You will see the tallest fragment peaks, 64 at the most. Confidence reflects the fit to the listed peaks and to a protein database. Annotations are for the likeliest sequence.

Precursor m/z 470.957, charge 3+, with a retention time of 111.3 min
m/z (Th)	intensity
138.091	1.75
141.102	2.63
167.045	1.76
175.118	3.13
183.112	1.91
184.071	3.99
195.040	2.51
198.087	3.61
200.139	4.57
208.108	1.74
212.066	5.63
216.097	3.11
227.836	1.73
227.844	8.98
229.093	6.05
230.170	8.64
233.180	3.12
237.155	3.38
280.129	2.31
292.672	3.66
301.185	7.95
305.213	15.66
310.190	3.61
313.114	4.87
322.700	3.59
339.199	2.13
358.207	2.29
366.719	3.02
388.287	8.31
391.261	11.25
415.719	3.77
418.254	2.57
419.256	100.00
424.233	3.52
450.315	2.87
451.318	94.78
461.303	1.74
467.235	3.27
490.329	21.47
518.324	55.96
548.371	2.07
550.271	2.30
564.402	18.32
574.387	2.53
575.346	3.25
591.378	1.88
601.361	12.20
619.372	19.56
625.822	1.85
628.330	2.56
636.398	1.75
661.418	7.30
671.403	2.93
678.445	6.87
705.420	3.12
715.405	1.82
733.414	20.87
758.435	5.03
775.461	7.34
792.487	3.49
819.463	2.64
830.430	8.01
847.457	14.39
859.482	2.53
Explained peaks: y1 451.32, y2 564.40, y3 678.45, y4 792.49, b1 419.26, b2 518.32, b3 619.37, b4 733.41, b5 847.46, y3-NH3 661.42, y4-NH3 775.46, b3-H2O 601.36, b4-H2O 715.41, b5-NH3 830.43, a1 391.26, a2 490.33, a3 591.38, a4 705.42, a5 819.46, TN-H2O internal 198.09, TN internal 216.10, NN internal 229.09, whole tag 305.21
Potential peptides:
1. (tmtpro)-NVTNNLK(tmtpro) (very strong, 99%)
Elemental formula: C49[13C]14H109N13[15N]4O18
Share of listed intensity explained: 76%
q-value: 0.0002

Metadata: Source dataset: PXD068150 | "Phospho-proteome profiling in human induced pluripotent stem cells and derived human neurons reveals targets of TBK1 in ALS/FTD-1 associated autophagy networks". Sample: Homo sapiens. Sample details: method: TMTpro 18-plex, Orbitrap HCD MS2. Proteins were proteolysed with trypsin. The fragments were produced by HCD.